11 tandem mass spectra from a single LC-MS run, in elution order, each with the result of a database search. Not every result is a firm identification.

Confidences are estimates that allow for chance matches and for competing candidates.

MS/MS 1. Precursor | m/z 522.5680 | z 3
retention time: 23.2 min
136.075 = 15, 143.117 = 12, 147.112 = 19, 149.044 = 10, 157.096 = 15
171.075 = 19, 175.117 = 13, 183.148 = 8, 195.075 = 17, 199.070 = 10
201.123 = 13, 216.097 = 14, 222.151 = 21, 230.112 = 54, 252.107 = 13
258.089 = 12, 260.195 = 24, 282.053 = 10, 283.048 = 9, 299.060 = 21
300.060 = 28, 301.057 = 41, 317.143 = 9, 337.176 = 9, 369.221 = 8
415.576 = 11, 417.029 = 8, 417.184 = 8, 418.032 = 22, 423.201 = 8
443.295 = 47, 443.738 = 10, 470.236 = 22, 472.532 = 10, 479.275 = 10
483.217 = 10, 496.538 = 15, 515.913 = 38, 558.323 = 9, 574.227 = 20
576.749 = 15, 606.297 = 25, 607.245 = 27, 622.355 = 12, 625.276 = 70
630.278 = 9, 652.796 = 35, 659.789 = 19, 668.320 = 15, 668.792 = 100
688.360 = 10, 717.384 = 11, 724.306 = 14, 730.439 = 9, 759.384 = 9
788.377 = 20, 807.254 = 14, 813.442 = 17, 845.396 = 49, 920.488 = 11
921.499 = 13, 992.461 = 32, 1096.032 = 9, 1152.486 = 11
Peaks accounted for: 147.112 = y(1) | 216.097 = internal QS | 222.151 = y(4)^2 | 230.112 = b(2) | 258.089 = internal PC(cam) | 317.143 = b(3) | 337.176 = y(6)^2 | 417.184 = y(11)^3 | 423.201 = y(8)^2 | 443.295 = y(4) | 558.323 = y(5) | 574.227 = b(5) | 576.749 = y(10)^2 | 625.276 = y(11)^2 | 659.789 = y(12)-H2O^2 | 668.792 = y(12)^2 | 724.306 = y(13)-NH3^2 | 788.377 = y(7) | 845.396 = y(8) | 992.461 = y(9) | 1152.486 = y(10)
Best match: TQSPC(cam)FGDDDPAKK, high
Organism: Homo sapiens | Order not shown by the fragments: T1-Q2, P11-K13

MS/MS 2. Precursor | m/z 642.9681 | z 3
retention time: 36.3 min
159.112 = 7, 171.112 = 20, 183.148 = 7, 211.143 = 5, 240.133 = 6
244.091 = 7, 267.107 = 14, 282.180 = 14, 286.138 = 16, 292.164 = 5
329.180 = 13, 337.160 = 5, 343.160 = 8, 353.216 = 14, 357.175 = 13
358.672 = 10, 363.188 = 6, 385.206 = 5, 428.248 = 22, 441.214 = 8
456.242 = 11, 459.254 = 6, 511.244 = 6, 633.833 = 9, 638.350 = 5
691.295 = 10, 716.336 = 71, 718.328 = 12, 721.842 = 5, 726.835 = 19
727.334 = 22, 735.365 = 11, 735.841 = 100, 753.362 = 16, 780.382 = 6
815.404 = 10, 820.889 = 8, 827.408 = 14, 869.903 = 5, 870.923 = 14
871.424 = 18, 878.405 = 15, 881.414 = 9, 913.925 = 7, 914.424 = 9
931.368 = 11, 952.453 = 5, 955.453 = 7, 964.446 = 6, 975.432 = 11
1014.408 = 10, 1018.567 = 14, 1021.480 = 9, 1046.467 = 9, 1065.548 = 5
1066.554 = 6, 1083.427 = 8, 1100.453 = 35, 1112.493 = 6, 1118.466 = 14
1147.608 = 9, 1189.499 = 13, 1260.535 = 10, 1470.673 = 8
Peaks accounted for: 337.160 = b(3) | 358.672 = y(7)^2 | 385.206 = y(4)-NH3 | 441.214 = b(8)^2 | 459.254 = y(5) | 716.336 = y(7) | 753.362 = b(7) | 815.404 = y(8) | 881.414 = b(8) | 952.453 = b(9) | 975.432 = y(9) | 1046.467 = y(10) | 1112.493 = b(10)
Best match: AHQPYGVQAC(cam)VPC(cam)GPGTK, fairly high
Organism: Homo sapiens | Order not shown by the fragments: A1-Q3, P4-V7, P12-C13, G14-K18

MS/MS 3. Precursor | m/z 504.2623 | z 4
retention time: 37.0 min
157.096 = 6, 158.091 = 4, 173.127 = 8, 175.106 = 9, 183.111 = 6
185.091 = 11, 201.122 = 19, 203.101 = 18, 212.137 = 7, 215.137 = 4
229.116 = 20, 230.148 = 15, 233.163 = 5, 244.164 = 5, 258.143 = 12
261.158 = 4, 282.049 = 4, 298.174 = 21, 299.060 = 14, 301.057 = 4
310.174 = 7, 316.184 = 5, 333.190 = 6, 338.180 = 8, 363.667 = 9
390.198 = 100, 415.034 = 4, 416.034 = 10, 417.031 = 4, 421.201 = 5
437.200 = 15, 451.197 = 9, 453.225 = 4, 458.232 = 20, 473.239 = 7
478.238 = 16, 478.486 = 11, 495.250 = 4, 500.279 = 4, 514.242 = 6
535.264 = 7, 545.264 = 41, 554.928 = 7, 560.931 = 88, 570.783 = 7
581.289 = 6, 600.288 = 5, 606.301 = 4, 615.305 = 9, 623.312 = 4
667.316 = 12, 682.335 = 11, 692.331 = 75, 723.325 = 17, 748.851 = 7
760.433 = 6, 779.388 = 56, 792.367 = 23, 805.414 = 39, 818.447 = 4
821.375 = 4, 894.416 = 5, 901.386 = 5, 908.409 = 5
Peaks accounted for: none
Best match: unassigned

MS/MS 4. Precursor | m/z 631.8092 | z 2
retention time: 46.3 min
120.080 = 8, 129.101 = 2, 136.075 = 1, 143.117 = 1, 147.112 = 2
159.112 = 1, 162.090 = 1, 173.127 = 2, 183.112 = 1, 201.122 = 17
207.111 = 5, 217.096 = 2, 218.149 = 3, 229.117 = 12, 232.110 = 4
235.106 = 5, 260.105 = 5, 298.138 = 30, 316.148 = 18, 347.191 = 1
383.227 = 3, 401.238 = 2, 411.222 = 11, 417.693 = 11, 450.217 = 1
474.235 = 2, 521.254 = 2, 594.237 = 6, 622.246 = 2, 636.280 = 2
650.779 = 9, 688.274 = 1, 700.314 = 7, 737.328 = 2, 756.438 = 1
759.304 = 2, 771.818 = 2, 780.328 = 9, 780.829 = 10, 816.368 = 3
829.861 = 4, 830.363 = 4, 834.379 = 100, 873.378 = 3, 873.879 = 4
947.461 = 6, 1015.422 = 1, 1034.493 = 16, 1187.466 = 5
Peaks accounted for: 129.101 = y(1)-H2O | 147.112 = y(1) | 201.122 = a(2) | 229.117 = b(2) | 298.138 = b(3)-H2O | 316.148 = b(3) | 411.222 = b(4)-H2O | 417.693 = y(8)^2 | 450.217 = y(4) | 474.235 = y(9)^2 | 521.254 = y(5) | 636.280 = y(6) | 737.328 = y(7) | 816.368 = y(8)-H2O | 834.379 = y(8) | 947.461 = y(9) | 1034.493 = y(10)
Best match: DLSIPTDASSEK, high
Organism: Homo sapiens | Order not shown by the fragments: D1-L2, S9-E11
Likely interfering peptide: FSVC(cam)VLGDQQHC(cam)DEAK/3 at m/z 631.61, with 218.149 = y(2) | 235.106 = b(2) | 347.191 = y(3) | 622.246 = y(5) | 759.304 = y(6) | 1015.422 = y(8) | 1187.466 = y(10)

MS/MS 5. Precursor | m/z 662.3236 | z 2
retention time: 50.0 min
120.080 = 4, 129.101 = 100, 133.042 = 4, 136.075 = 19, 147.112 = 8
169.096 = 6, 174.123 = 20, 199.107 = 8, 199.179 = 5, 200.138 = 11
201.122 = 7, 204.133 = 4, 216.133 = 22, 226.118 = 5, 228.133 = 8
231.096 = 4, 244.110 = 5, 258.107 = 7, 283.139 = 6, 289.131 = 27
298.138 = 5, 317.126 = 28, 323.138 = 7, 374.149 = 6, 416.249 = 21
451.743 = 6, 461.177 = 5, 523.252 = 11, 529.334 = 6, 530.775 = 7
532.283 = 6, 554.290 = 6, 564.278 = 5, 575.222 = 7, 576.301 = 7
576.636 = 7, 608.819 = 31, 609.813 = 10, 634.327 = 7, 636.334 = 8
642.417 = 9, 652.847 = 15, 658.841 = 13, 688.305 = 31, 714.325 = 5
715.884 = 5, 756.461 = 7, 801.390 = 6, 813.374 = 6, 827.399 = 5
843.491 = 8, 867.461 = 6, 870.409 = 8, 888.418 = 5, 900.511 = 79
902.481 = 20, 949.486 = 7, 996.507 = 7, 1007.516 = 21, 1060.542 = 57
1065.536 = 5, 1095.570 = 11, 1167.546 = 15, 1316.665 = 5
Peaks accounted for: 129.101 = y(1)-H2O | 133.042 = imm(C(cam)) | 147.112 = y(1) | 200.138 = y(2)-H2O | 201.122 = y(2)-NH3 | 523.252 = y(5) | 636.334 = y(6) | 688.305 = b(5) | 801.390 = b(6)
Best match: LEEC(cam)RIMSSAK, low

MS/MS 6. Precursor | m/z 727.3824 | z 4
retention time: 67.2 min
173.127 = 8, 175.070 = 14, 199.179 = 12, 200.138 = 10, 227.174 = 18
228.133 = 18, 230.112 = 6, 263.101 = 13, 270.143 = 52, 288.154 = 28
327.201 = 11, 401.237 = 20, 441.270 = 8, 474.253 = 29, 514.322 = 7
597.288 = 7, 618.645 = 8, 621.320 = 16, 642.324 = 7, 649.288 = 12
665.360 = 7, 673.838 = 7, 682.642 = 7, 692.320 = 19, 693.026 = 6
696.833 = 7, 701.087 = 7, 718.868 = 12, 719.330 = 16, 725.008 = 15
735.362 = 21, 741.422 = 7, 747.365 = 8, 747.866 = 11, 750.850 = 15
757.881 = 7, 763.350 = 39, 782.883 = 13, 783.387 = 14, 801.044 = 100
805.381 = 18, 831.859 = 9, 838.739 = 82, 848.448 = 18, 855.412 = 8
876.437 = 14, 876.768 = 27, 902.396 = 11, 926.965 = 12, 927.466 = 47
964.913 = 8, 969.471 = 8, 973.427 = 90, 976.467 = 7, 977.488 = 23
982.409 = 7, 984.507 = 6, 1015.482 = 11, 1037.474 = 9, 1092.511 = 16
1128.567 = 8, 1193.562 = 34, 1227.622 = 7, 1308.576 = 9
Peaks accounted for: none
Best match: unidentified
A peptide near this m/z would explain some peaks: FDTDELNFPTEK/2 at m/z 728.34, with 263.101 = b(2) | 474.253 = y(4) | 621.320 = y(5) | 735.362 = y(6) | 848.448 = y(7) | 977.488 = y(8) | 982.409 = b(8) | 1193.562 = y(10)

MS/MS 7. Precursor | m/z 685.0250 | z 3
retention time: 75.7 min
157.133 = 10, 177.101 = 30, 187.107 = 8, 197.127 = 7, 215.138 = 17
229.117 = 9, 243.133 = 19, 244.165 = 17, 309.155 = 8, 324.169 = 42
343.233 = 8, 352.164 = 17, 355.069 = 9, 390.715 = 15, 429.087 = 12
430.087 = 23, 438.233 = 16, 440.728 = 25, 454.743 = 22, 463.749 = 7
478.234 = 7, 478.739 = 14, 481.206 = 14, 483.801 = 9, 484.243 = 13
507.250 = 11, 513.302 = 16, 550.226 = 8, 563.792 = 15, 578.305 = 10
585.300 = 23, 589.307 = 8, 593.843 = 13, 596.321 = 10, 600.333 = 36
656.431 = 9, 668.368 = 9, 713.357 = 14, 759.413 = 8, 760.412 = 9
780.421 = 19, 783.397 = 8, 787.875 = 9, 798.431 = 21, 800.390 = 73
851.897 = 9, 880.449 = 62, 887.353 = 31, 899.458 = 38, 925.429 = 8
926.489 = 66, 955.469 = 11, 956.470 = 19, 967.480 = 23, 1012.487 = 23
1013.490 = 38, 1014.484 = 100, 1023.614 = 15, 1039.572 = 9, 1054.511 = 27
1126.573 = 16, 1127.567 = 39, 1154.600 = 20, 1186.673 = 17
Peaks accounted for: 187.107 = internal VS | 229.117 = internal ID | 390.715 = b(8)-H2O^2 | 438.233 = y(4) | 454.743 = b(9)-H2O^2 | 463.749 = b(9)^2 | 513.302 = b(5) | 585.300 = y(5) | 600.333 = b(6) | 713.357 = y(6) | 780.421 = b(8)-H2O | 798.431 = b(8) | 800.390 = y(7) | 880.449 = b(17)^2 | 899.458 = y(8) | 926.489 = b(9) | 1014.484 = y(9) | 1039.572 = b(10) | 1127.567 = y(10) | 1154.600 = b(11)
Best match: KLGDVSPTQIDVSQFGSFK, high
Organism: Homo sapiens | Order not shown by the fragments: K1-V5, P7-T8, G16-S17, F18-K19

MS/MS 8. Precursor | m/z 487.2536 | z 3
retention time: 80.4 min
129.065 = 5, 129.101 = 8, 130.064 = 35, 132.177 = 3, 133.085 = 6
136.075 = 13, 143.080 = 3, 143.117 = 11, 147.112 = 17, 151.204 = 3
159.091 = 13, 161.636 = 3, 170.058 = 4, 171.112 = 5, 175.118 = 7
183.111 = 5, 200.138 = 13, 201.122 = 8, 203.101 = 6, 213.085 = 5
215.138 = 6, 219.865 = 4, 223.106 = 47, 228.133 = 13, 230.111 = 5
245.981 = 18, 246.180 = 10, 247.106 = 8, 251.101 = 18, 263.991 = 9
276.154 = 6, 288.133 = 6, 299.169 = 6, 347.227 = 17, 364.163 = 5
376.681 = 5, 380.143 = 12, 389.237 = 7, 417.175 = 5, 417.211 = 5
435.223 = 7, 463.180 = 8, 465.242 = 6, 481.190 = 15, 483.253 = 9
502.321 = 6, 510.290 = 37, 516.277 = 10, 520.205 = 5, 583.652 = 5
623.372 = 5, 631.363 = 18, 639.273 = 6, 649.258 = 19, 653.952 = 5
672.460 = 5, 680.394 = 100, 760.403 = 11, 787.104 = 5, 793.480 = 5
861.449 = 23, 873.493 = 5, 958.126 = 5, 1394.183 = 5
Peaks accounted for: 129.101 = y(1)-H2O | 136.075 = imm(Y) | 143.117 = internal IG-CO | 147.112 = y(1) | 159.091 = imm(W) | 171.112 = internal IG | 183.111 = internal TV-H2O | 201.122 = internal TV | 223.106 = a(2) | 246.180 = y(2) | 251.101 = b(2) | 288.133 = internal TW | 347.227 = y(3) | 380.143 = b(3) | 417.175 = internal ETW | 435.223 = internal GIYT | 463.180 = b(4)-H2O | 481.190 = b(4) | 510.290 = y(4) | 623.372 = y(5) | 649.258 = b(5)-H2O | 680.394 = y(6) | 793.480 = y(7)
Best match: SYETWIGIYTVK, high
Organism: Homo sapiens | Order not shown by the fragments: S1-Y2

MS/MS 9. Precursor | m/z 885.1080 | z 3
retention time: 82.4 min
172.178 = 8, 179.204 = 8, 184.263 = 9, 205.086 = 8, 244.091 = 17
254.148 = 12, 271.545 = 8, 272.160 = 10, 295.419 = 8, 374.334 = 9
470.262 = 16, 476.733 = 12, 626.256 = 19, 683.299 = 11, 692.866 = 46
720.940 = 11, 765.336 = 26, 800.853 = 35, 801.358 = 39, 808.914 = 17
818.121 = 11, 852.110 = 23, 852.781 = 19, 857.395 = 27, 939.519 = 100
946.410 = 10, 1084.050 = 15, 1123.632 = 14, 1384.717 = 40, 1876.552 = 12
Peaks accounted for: none
Best match: unknown

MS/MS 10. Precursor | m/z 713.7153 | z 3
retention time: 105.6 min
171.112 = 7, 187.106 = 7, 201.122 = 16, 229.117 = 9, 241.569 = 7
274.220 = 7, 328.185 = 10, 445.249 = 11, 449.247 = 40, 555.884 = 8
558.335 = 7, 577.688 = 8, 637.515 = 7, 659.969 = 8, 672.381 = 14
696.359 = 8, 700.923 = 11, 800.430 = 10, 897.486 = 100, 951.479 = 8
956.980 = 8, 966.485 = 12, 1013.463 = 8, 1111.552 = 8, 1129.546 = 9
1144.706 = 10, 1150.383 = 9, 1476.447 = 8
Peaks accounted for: 187.106 = b(2) | 445.249 = y(4) | 449.247 = y(8)^2 | 558.335 = y(5) | 672.381 = y(6) | 800.430 = y(7) | 897.486 = y(8) | 966.485 = b(9) | 1111.552 = b(10)-H2O | 1129.546 = b(10)
Best match: VSYALLFGDYLPQNIQAAR, fairly high
Organism: Homo sapiens | Order not shown by the fragments: V1-S2, Y3-D9, Q16-R19

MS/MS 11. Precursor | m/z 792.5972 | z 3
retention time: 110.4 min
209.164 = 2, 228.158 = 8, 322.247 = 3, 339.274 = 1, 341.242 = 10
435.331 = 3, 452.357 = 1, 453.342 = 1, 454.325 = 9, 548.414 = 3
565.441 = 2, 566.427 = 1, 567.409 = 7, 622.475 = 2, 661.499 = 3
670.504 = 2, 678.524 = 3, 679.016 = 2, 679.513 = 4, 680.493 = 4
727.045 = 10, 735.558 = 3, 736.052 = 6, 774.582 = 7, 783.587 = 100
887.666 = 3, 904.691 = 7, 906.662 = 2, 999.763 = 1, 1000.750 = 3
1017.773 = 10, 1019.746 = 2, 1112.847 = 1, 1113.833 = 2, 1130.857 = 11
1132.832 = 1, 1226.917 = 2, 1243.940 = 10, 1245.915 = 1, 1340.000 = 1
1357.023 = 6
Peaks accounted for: none
Best match: not identified

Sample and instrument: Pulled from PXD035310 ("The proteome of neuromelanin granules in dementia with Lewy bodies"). The origin of the sample is Homo sapiens. The enzyme used for digestion was trypsin. The peptide ions were fragmented by HCD; the mass spectrometer was Orbitrap Fusion Lumos.